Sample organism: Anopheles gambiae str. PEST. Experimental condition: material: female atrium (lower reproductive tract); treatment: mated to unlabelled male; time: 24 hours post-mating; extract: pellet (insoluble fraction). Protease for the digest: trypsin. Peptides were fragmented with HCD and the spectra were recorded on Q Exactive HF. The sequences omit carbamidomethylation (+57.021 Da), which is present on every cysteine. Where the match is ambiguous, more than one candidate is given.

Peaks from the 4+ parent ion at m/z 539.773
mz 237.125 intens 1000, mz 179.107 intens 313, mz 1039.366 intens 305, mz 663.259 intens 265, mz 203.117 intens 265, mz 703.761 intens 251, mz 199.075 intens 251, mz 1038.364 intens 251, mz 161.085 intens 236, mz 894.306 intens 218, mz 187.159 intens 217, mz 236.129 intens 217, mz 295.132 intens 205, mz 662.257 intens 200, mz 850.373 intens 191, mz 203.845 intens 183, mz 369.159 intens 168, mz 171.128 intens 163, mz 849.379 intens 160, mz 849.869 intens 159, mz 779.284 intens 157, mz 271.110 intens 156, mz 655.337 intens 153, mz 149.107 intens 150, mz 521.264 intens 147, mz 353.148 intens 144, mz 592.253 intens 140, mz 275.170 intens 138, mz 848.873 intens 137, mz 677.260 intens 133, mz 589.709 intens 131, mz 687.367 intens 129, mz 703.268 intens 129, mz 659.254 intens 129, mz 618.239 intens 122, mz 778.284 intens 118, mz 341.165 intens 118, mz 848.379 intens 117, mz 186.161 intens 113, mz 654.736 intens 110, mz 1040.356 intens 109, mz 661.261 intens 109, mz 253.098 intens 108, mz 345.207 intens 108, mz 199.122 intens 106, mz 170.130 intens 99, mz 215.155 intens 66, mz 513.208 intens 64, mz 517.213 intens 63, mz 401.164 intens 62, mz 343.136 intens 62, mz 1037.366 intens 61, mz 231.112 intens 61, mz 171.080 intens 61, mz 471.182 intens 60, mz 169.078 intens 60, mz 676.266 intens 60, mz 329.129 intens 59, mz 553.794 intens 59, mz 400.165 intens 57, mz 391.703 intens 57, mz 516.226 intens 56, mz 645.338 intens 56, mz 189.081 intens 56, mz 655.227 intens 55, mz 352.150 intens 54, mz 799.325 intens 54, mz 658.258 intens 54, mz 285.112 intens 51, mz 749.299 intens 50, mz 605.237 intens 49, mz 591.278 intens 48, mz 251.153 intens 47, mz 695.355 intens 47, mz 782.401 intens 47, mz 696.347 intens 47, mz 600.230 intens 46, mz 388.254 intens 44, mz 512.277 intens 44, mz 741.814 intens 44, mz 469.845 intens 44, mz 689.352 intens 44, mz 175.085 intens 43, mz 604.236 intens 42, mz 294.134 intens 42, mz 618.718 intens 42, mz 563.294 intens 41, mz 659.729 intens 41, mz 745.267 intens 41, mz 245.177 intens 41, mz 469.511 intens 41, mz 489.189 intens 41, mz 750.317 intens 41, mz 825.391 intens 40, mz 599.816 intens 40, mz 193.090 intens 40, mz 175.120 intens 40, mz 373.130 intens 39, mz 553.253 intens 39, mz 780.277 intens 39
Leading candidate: M[Oxidation]REIVHLQTGQCGNQIGAK [0.90]
Calculated mass: 2155.0626 Da
Explained intensity: 6%
Cleavages seen: 7 of 18
Precursor neutral mass: 2155.063 Da
Stretches of unproven order: M1-V5, L7-Q8, T9-Q11, G13-Q15, G17-K19
Annotation:
| m/z | ion |
|---|---|
| 275.170 | y3 |
| 388.254 | y4 |
| 687.367 | y7 |
| 645.338 | b5 |
| 782.401 | b6 |
| 391.703 | b6(2+) |
| 512.277 | b8(2+) |
| 655.337 | b11(2+) |
| 553.794 | b9-H2O(2+) |